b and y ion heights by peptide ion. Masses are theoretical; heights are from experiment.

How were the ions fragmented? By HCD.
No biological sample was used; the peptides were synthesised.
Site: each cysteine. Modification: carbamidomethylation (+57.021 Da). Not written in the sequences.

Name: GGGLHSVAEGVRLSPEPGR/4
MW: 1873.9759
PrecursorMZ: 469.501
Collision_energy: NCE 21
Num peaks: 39
115.0502 5 b2
165.1002 20 y3(2+)
175.1190 2 y1
232.1404 3 y2
278.1479 13 y5(2+)
304.6612 3 b7(2+)
329.1932 100 y3
340.1797 9 b8(2+)
374.2001 1 b12(3+)
404.7010 12 b9(2+)
411.8948 1 b13(3+)
422.2146 2 b5
423.2299 5 y12(3+)
433.2118 3 b10(2+)
440.9055 21 b14(3+)
456.2528 2 y13(3+)
456.2565 2 y8(2+)
458.2358 3 y4
473.2564 2 b15(3+)
505.7907 4 y9(2+)
509.2467 1 b6
516.2706 4 b16(3+)
530.9498 4 y15(3+)
534.3015 50 y10(2+)
555.2885 6 y5
560.7965 3 b12(2+)
568.6444 2 y16(3+)
587.6516 31 y17(3+)
598.8228 36 y11(2+)
606.6588 5 y18(3+)
608.3151 11 b7
617.3386 8 b13(2+)
634.3413 22 y12(2+)
660.8546 74 b14(2+)
679.3522 10 b8
727.3915 2 y14(2+)
773.9023 16 b16(2+)
808.3948 2 b9
865.4163 1 b10

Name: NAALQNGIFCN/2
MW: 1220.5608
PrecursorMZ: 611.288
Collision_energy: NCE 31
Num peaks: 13
133.0608 47 y1
186.0873 32 b2
257.1244 41 b3
293.0914 100 y2
370.2085 15 b4
440.1598 41 y3
498.2671 8 b5
612.3100 5 b6
669.3315 21 b7
724.3083 4 y6
782.4155 16 b8
852.3669 4 y7
929.4839 7 b9

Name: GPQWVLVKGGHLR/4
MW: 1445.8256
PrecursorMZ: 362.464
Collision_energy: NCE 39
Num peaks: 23
155.0815 14 b2
175.1190 39 y1
213.1346 10 y3(2+)
241.6453 4 y4(2+)
270.1561 9 y5(2+)
283.1401 10 b3
288.2030 19 y2
293.8556 1 y8(3+)
334.2036 35 y6(2+)
383.7378 7 y7(2+)
387.2172 1 b11(3+)
425.2619 5 y3
440.2798 3 y8(2+)
454.7713 1 b8(2+)
469.2194 2 b4
482.2834 12 y4
483.2820 4 b9(2+)
489.8140 1 y9(2+)
539.3049 100 y5
568.2878 1 b5
667.3998 34 y6
766.4683 10 y7
879.5523 2 y8

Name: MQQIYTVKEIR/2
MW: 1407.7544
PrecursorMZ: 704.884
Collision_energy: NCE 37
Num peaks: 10
175.1190 77 y1
260.1064 64 b2
288.2030 58 y2
388.1649 42 b3
417.2456 8 y3
545.3406 16 y4
644.4090 15 y5
908.5200 100 y7
1021.6041 42 y8
1149.6626 45 y9

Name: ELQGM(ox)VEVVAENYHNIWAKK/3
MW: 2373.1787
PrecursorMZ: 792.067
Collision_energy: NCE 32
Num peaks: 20
147.1128 63 y1
243.1339 32 b2
275.2078 40 y2
346.2449 21 y3
532.3242 49 y4
651.8331 17 y10(2+)
687.3517 81 y11(2+)
736.8859 76 y12(2+)
759.4512 52 y6
786.4201 61 y13(2+)
850.9414 100 y14(2+)
896.5101 41 y7
900.4756 91 y15(2+)
973.9933 15 y16(2+)
1002.5040 45 y17(2+)
1059.5735 33 y8
1173.6163 36 y9
1302.6589 32 y10
1373.6960 65 y11
1472.7645 49 y12

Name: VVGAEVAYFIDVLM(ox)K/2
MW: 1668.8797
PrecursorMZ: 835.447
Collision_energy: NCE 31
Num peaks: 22
147.1128 8 y1
199.1441 49 b2
256.1656 59 b3
294.1482 43 y2
327.2027 27 b4
407.2323 52 y3
456.2453 67 b5
506.3007 35 y4
555.3137 19 b6
621.3276 51 y5
626.3508 14 b7
672.3494 1 y11(2+)
734.4117 34 y6
789.4141 6 b8
881.4801 55 y7
936.4825 2 b9
1044.5435 76 y8
1115.5806 100 y9
1214.6489 38 y10
1343.6915 19 y11
1414.7286 5 y12
1471.7501 35 y13

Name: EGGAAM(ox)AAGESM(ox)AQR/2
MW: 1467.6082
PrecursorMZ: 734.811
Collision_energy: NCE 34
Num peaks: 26
175.1190 13 y1
187.0713 2 b2
244.0928 13 b3
303.1775 7 y2
315.1299 12 b4
374.2146 10 y3
386.1670 13 b5
433.1953 1 y8(2+)
468.7138 1 y9(2+)
521.2501 7 y4
533.2025 9 b6
542.2315 7 y10(2+)
577.7501 3 y11(2+)
604.2396 7 b7
608.2820 30 y5
670.2901 1 y14(2+)
675.2767 5 b8
732.2981 1 b9
737.3246 12 y6
794.3461 100 y7
861.3407 1 b10
865.3832 80 y8
936.4203 84 y9
1083.4558 27 y10
1154.4929 12 y11
1225.5300 1 y12

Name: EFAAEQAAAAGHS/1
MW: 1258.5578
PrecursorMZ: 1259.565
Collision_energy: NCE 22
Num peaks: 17
300.1302 6 y3
371.1674 13 y4
442.2045 39 y5
513.2416 33 y6
584.2787 26 y7
676.2937 6 b6
712.3373 17 y8
747.3308 17 b7
818.3679 27 b8
841.3799 8 y9
889.4050 69 b9
912.4170 10 y10
960.4421 61 b10
983.4541 9 y11
1017.4636 30 b11
1130.5225 9 y12
1154.5225 100 b12

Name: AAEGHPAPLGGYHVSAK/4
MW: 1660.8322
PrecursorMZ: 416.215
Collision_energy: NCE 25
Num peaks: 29
143.0815 29 b2
147.1128 9 y1
218.1499 3 y2
271.1583 10 y5(2+)
282.1323 3 b6(2+)
305.1819 8 y3
317.6508 5 b7(2+)
343.5223 5 y10(3+)
352.6899 4 y6(2+)
381.2007 8 y7(2+)
399.5523 6 y12(3+)
404.2504 11 y4
409.7114 16 y8(2+)
445.2386 11 y13(3+)
464.2457 20 y14(3+)
466.2534 6 y9(2+)
507.2599 100 y15(3+)
514.7798 76 y10(2+)
530.9390 98 y16(3+)
541.3093 7 y5
550.2984 8 y11(2+)
563.2573 8 b6
598.8248 52 y12(2+)
634.2944 6 b7
695.8649 4 y14(2+)
761.3940 5 y7
818.4155 29 y8
931.4996 6 y9
1028.5524 11 y10

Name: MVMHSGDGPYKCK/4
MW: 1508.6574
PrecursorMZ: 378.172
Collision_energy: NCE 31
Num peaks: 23
147.1128 30 y1
231.1162 10 b2
299.6545 2 y4(2+)
307.1435 88 y2
348.1809 36 y5(2+)
376.6916 100 y6(2+)
379.6516 2 b7(2+)
383.5099 48 y10(3+)
427.1901 16 y11(3+)
434.2051 11 y7(2+)
435.2384 45 y3
460.2129 3 y12(3+)
462.7158 16 y8(2+)
506.2318 51 y9(2+)
574.7613 53 y10(2+)
598.3018 41 y4
640.2816 7 y11(2+)
695.3545 11 y5
752.3760 20 y6
815.3174 2 b8
867.4029 4 y7
924.4244 9 y8
1011.4564 17 y9

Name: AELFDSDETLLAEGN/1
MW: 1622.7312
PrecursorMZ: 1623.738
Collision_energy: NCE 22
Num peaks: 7
616.3301 11 y6
1008.4156 34 b9
1121.4998 81 b10
1234.5837 100 b11
1305.6208 63 b12
1434.6635 56 b13
1491.6849 13 b14